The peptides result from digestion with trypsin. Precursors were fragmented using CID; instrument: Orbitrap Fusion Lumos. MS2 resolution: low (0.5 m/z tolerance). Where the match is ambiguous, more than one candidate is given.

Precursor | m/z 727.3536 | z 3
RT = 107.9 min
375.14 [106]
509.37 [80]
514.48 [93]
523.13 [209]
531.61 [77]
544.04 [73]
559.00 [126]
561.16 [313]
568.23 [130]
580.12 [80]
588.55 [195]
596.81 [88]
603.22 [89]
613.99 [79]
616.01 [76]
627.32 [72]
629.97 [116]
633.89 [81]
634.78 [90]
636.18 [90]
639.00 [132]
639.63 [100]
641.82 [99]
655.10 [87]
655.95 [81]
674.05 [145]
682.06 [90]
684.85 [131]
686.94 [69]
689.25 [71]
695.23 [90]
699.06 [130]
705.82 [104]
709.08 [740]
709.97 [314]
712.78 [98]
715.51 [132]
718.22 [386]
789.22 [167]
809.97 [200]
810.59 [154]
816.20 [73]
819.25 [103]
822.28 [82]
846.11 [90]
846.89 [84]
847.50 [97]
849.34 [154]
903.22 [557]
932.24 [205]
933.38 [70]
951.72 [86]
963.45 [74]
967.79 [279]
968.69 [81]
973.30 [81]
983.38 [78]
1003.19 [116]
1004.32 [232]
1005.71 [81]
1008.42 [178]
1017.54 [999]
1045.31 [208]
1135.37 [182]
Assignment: YHNFQELLMTNDIWEVK (very strong, 99%)
Modified residues: none; Molecular formula: C100H146N24O29S; Theoretical neutral mass: 2179.0408 Da; Error: -0.9 ppm; Intensity explained: 43%; Backbone bonds with an ion: 11 of 16
What each peak is:
y3	375.14
y4	561.16
y6	789.22
y8	1004.32
y9	1135.37
y9(2+)	568.23
y13(2+)	809.97
b6	819.25
b7	932.24
b8	1045.31
b8(2+)	523.13
b9(2+)	588.55
b10(2+)	639.63
b15(2+)	967.79
b16(2+)	1017.54
y7 or b14(2+)	903.22
b7 iso1	933.38